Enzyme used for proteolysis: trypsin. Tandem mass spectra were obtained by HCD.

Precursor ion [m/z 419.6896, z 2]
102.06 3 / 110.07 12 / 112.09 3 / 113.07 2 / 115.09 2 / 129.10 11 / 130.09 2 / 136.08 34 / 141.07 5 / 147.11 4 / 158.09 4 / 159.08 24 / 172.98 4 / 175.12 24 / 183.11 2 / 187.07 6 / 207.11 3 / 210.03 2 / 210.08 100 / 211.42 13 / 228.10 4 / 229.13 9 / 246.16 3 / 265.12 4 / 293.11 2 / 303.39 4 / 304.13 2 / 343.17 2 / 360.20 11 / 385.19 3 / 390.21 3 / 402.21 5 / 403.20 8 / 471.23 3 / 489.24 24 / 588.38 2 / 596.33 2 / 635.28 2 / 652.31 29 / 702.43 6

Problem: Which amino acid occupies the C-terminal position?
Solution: It is arginine (R).

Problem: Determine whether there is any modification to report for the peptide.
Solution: No.

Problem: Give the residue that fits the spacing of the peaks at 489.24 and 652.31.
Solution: Here the gap is 163.07, a match for tyrosine (Y) with its residue mass of 163.06.

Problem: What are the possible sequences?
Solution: DAYENAR - 0.99

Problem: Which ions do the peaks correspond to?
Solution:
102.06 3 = imm. E / 110.07 12 = unknown / 112.09 3 = imm. R-NH3 / 113.07 2 = unknown / 115.09 2 = unknown / 129.10 11 = unknown / 130.09 2 = unknown / 136.08 34 = imm. Y / 141.07 5 = unknown / 147.11 4 = unknown / 158.09 4 = y1-NH3 / 159.08 24 = a2 / 172.98 4 = unknown / 175.12 24 = y1 / 183.11 2 = unknown / 187.07 6 = b2 / 207.11 3 = unknown / 210.03 2 = unknown / 210.08 100 = unknown / 211.42 13 = unknown / 228.10 4 = unknown / 229.13 9 = y2-NH3 / 246.16 3 = y2 / 265.12 4 = YE-CO internal / 293.11 2 = YE internal / 303.39 4 = unknown / 304.13 2 = unknown / 343.17 2 = y3-NH3 / 360.20 11 = y3 / 385.19 3 = unknown / 390.21 3 = unknown / 402.21 5 = unknown / 403.20 8 = unknown / 471.23 3 = y4-H2O / 489.24 24 = y4 / 588.38 2 = unknown / 596.33 2 = unknown / 635.28 2 = y5-NH3 / 652.31 29 = y5 / 702.43 6 = unknown